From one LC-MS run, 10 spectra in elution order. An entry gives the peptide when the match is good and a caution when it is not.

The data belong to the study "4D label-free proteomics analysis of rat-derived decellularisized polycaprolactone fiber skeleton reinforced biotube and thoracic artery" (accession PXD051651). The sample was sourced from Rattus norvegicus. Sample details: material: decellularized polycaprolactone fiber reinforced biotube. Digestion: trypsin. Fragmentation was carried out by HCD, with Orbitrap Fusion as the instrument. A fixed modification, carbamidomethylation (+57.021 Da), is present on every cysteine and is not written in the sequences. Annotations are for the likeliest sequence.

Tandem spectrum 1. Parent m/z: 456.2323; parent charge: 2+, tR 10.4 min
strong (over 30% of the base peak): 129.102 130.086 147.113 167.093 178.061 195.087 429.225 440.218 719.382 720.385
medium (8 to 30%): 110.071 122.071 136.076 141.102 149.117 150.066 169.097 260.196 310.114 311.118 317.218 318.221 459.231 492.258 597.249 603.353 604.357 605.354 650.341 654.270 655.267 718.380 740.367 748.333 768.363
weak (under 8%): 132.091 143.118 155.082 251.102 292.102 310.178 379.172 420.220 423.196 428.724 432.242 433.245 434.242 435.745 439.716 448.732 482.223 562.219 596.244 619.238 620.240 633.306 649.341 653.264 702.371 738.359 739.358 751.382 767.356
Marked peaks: nothing assigned
Leading candidate: no peptide assigned

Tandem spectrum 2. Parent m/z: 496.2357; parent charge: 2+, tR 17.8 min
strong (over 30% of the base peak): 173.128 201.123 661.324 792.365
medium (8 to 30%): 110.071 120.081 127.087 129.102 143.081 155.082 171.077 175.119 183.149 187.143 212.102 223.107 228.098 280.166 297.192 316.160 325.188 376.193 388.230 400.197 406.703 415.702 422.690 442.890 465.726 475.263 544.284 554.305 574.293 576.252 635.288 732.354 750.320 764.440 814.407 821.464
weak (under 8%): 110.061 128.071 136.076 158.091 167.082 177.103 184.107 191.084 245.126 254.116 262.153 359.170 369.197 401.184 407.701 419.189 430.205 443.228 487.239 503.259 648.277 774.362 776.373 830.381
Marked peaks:
143.081 b2
158.091 y1-NH3
175.119 y1
245.126 y2-NH3
262.153 y2
316.160 y3-NH3
430.205 y4-H2O
661.324 y6
774.362 y7-H2O
792.365 y7
Leading candidate: AAGMVNDASR (prob. 80%)

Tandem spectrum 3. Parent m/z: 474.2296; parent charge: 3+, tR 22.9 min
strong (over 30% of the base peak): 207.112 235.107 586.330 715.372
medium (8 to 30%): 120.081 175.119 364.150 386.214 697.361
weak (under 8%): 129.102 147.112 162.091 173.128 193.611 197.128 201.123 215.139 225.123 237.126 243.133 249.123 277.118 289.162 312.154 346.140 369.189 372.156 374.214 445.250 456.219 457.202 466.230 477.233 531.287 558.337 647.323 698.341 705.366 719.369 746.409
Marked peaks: nothing assigned
Leading candidate: no peptide assigned

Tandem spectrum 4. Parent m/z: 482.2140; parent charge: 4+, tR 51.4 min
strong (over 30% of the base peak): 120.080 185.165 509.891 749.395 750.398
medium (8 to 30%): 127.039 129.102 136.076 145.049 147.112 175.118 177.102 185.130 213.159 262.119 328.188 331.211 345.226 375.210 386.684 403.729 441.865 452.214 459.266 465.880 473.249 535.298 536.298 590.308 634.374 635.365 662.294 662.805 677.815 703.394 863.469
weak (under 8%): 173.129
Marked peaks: nothing assigned
Leading candidate: no confident match

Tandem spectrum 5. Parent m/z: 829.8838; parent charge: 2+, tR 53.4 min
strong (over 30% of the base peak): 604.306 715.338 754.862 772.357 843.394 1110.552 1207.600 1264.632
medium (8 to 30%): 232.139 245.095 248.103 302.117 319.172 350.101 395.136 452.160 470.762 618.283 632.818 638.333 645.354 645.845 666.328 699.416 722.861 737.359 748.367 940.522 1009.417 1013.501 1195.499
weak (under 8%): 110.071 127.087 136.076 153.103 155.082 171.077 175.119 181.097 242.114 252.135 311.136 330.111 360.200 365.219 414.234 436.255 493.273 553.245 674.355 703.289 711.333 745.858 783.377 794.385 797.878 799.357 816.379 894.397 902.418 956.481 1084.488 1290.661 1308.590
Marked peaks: nothing assigned
Leading candidate: unidentified

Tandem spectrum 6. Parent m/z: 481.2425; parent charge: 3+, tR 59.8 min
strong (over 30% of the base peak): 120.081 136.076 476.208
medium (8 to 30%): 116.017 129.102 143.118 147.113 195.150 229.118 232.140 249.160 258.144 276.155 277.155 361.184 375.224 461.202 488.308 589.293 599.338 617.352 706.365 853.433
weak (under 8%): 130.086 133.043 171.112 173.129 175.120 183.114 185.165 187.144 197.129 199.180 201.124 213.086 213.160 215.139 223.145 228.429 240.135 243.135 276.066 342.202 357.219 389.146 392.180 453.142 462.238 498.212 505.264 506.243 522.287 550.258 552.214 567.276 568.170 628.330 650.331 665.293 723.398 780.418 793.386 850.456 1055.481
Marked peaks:
120.081 immonium F
175.120 y1
232.140 y2
361.184 y3
476.208 y4
589.293 y5
706.365 b6
793.386 y7
853.433 b7
Leading candidate: KFIEMGFIDEGR (prob. 98%)
Elemental formula: C65H100N16O19S
Calculated mass: 1440.7071 Da
Taxon: Rattus norvegicus
Apparently also in the isolation window: IYIDCYEIVEK/3 at m/z 482.24, with y1 147.113, y2 276.155, b2 277.155, y3 375.224, y4 488.308, b4 505.264, y5 617.352, b5 665.293, y6 780.418, y8 1055.481

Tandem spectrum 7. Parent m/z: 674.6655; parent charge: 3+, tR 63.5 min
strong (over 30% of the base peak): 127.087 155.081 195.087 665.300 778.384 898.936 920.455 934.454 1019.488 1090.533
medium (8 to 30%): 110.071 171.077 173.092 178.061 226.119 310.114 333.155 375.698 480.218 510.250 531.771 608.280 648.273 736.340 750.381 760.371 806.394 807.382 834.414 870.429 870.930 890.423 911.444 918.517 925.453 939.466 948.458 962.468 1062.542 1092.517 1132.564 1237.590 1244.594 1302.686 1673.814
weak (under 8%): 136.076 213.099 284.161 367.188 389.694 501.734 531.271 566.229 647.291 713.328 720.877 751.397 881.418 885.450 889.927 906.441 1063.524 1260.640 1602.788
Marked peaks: nothing assigned
Leading candidate: unassigned

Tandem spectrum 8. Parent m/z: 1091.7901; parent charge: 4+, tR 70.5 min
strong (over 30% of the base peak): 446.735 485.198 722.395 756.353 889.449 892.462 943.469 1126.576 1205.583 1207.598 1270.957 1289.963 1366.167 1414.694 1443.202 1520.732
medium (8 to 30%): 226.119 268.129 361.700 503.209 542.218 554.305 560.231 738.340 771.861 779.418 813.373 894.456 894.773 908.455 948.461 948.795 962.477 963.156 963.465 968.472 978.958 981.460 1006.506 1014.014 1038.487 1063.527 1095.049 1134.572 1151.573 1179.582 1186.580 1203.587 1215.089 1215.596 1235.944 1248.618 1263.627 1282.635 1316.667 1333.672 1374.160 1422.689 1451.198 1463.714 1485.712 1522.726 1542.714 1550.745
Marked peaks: nothing assigned
Leading candidate: unknown

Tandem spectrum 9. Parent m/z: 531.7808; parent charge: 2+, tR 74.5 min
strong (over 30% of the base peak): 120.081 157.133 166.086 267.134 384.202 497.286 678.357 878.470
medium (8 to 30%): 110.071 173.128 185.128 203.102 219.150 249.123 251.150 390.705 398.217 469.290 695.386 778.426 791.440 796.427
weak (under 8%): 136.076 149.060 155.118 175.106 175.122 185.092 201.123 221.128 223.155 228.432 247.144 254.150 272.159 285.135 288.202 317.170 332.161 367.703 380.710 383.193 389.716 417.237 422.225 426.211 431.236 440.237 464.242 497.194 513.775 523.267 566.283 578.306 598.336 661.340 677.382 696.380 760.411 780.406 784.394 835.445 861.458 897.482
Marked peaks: nothing assigned
Leading candidate: none found

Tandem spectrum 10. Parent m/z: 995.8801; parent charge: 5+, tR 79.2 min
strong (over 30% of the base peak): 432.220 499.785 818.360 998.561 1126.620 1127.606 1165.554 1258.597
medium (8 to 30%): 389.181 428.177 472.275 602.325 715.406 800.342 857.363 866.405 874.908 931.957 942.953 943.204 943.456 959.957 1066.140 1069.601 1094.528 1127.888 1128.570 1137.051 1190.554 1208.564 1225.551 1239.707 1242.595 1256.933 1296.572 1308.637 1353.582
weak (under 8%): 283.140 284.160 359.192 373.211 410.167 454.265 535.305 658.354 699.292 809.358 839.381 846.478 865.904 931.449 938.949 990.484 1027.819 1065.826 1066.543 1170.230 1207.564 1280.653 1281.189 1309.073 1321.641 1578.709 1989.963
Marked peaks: nothing assigned
Leading candidate: unidentified